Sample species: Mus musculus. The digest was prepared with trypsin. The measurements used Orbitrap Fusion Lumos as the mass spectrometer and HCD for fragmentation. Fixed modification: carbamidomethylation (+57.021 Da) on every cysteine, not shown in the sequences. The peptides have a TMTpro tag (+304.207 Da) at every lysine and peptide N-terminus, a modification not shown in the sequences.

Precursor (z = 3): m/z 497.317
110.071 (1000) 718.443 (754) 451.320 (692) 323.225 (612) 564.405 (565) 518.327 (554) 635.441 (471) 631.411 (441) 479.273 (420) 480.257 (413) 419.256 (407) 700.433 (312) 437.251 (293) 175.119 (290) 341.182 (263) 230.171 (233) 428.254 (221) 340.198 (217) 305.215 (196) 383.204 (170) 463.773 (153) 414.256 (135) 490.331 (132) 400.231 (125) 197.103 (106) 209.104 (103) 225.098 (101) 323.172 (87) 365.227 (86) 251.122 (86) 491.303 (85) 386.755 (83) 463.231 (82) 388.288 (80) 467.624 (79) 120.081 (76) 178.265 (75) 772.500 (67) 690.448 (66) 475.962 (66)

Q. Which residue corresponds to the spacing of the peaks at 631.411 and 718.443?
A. Peak-to-peak difference 87.032; matches serine (S), residue mass 87.032.

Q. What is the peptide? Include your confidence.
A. NVLSHAIK, probability 0.99

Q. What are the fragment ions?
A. imm(H) 110.071 | internal-SH-CO 197.103 | internal-HA 209.104 | internal-SH 225.098 | cleaved tag 305.215 | y4++ 386.755 | b1 419.256 | b5++ 428.254 | internal-VLSH 437.251 | y1 451.320 | b6++ 463.773 | a2 490.331 | b2 518.327 | y2 564.405 | b3 631.411 | y3 635.441 | a4 690.448 | b4-H2O 700.433 | b4 718.443 | y4 772.500

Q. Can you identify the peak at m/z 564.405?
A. The ion y2 gives the peak at m/z 564.405; it corresponds to the last 2 residues (IK), charge 1+.